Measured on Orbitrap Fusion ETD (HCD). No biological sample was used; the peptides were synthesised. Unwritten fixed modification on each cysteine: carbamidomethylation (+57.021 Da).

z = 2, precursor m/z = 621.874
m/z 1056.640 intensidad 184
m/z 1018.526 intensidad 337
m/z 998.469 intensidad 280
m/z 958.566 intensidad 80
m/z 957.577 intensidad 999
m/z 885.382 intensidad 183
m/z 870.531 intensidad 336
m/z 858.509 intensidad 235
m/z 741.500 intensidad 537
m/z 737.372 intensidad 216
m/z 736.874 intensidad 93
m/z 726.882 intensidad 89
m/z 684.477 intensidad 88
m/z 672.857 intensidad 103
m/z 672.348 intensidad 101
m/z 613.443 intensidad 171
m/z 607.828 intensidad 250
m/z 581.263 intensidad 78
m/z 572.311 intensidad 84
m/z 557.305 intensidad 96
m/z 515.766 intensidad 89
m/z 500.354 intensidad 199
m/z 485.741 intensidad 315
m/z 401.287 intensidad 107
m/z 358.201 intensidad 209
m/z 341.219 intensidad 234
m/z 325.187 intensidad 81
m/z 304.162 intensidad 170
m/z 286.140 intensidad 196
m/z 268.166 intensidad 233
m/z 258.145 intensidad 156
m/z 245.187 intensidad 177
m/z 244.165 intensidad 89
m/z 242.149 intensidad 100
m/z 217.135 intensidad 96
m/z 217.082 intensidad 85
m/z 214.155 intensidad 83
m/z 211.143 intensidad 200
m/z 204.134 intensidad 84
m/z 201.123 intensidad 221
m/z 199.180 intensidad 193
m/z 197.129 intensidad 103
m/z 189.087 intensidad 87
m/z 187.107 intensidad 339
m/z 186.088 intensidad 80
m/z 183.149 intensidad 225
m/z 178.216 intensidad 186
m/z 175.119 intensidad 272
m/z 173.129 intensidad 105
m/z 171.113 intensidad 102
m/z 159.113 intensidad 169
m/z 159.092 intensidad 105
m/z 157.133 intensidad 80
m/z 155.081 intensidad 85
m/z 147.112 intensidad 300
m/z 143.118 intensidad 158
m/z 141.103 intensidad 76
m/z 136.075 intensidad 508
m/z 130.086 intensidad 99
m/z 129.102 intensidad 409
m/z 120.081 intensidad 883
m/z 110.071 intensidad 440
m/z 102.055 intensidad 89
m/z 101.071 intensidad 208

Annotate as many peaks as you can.
y1 +R 175.119 | y3 +LL 401.287 | y4 +V 500.354 | y5 +L 613.443 | y6 +A 684.477 | y7 +G 741.500 | y8 +E 870.531 | y9 +S 957.577 | y10 +V 1056.640 | b2 +VS 187.107 | b3-H2O 268.166 | a2 159.113 | GAL internal 242.149 | GALV internal 341.219 | imm. E 102.055 | y9 13C 958.566

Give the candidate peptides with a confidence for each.
1. VSVSEGALVLLR | 99%